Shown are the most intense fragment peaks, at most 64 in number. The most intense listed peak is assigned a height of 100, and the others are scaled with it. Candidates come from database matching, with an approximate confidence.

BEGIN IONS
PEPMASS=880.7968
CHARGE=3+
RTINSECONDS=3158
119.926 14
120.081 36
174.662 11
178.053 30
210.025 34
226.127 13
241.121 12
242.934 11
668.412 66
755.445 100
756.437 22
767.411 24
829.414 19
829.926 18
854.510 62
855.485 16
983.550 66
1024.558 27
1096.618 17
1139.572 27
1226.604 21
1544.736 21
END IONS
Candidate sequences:
#1 RGPQTGGISGLDSFGNLEVSPPVTVR: 90%
Formula: C114H186N34O38
Theoretical neutral mass: 2639.3667 Da
Precursor error: +0.7 ppm
Intensity explained: 73%
Bond coverage: 9 of 25
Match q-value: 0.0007
Neutral mass: 2639.369 Da
Specificity: one end was not made by the enzyme
Fragment assignments:
- 120.081: immonium F
- 668.412: y6
- 755.445: y7
- 767.411: b8
- 829.414: b17 2+
- 854.510: y8
- 983.550: y9
- 1024.558: b11
- 1096.618: y10
- 1139.572: b12
- 1226.604: b13
- 1544.736: b16

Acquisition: Digestion: trypsin. Fragmentation: HCD; instrument: Q Exactive.